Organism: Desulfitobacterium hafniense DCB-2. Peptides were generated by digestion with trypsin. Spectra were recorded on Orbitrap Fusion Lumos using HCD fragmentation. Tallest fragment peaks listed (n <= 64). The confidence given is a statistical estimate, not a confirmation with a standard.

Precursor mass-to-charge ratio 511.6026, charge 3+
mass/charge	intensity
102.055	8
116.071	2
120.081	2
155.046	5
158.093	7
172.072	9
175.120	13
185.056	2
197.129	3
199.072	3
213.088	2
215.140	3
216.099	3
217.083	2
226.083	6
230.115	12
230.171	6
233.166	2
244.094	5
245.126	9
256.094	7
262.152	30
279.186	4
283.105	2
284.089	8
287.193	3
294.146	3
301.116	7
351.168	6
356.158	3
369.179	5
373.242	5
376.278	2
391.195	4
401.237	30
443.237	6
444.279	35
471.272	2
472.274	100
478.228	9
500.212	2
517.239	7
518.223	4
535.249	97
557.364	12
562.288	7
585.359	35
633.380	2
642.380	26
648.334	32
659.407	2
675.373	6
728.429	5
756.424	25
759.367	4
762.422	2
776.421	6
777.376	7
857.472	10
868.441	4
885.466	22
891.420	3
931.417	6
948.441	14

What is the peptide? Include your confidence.
  [TMT6plex]-GNAIGNEIGSESR - 99%

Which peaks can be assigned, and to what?
  102.055 E immonium
  158.093 y1-17
  172.072 int(GN)
  175.120 y1
  199.072 int(SE-18)
  216.099 int(NE-28)
  217.083 int(SE)
  226.083 int(NE-18)
  230.171 whole tag
  244.094 int(NE)
  245.126 y2-17
  262.152 y2
  283.105 int(GNE-18)
  287.193 b1
  301.116 int(GNE)
  373.242 a2
  391.195 y3
  401.237 b2
  444.279 a3
  472.274 b3
  478.228 y4
  517.239 y5-18
  518.223 y5-17
  535.249 y5
  557.364 a4
  585.359 b4
  642.380 b5
  648.334 y6
  728.429 a6
  756.424 b6
  759.367 y7-18
  777.376 y7
  857.472 a7
  868.441 b7-17
  885.466 b7
  891.420 y8
  931.417 y9-17
  948.441 y9

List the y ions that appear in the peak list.
y1, y2, y3, y4, y5, y6, y7, y8 and y9.

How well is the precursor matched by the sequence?
Using the theoretical m/z of 511.6004, one obtains an error of +4.3 ppm.

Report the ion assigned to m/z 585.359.
The peak at m/z 585.359 is b4: the first 4 residues (GNAI), charge 1+.

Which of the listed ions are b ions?
b1, b2, b3, b4, b5, b6 and b7.